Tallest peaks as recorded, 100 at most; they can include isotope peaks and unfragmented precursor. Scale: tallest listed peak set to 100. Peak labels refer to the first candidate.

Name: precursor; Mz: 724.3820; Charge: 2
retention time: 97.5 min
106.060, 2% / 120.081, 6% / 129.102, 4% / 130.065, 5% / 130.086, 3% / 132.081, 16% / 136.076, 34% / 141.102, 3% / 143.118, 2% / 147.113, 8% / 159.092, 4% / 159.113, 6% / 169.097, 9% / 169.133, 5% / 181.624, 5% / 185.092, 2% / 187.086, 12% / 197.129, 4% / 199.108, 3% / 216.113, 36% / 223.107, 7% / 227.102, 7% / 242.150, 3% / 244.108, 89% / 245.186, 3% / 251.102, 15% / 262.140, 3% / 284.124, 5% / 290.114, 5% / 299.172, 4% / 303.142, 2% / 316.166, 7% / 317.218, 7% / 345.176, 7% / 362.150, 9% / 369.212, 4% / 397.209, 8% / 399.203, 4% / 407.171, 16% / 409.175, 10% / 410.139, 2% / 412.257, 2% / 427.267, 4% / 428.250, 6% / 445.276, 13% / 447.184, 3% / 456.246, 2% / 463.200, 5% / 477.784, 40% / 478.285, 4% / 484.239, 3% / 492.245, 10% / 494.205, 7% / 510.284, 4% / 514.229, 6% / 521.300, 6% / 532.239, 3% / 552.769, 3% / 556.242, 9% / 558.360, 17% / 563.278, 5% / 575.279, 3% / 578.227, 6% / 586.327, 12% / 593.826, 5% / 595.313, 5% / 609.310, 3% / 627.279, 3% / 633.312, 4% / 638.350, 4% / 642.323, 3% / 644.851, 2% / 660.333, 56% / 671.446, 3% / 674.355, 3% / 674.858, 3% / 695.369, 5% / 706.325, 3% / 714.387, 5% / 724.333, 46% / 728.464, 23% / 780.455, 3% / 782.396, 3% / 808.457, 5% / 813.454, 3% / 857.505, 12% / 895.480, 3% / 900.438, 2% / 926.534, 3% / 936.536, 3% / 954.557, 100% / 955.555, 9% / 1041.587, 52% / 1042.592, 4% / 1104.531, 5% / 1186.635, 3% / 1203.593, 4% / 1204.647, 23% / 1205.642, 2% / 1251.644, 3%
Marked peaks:
- y1, 147.113
- y3, 317.218
- y4, 445.276
- y5, 558.360
- y6, 671.446
- y7, 728.464
- y8, 857.505
- y9, 954.557
- y9++, 477.784
- y10, 1041.587
- y10++, 521.300
- y11, 1204.647
- b2, 244.108
- b3, 407.171
- b4, 494.205
- y1-H2O, 129.102
- y1-NH3, 130.086
- y4-H2O, 427.267
- y4-NH3, 428.250
- y11-H2O, 1186.635
- y11-H2O++, 593.826
- a2, 216.113
- int SP, 185.092
- int PE-CO, 199.108
- int YS-CO, 223.107
- int PE, 227.102
- int IQ, 242.150
- int YS, 251.102
- int PEG, 284.124
- int IQG, 299.172
- int PEGI, 397.209
- int GIIQ, 412.257
- int PEGIIQ, 638.350
- Y immonium, 136.076
- W immonium, 159.092
- y9++ isotope, 478.285
- y9 isotope, 955.555
- y10 isotope, 1042.592
- y11 isotope, 1205.642
Top candidate: GWYSPEGIIQGIK - 99%
Molecular formula: C68H102N16O19
Precursor error: -0.9 ppm
Bond coverage: 10 of 12
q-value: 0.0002
Precursor neutral mass: 1446.749 Da
Peptide ends: one end was not made by the enzyme

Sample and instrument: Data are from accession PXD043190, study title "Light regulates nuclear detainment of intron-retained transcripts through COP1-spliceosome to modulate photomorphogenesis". The sample material stems from Arabidopsis thaliana. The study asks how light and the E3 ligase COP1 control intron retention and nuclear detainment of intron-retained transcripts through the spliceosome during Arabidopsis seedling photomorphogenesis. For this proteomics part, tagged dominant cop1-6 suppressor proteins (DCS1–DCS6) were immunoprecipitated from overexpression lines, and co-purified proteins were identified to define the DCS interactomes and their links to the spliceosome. Sample details: genotype: DCS2 overexpression (YFP tag); treatment: immunoprecipitation bait DCS2 (YFP tag). The protease used was trypsin. Spectra were recorded on Orbitrap Fusion using HCD fragmentation.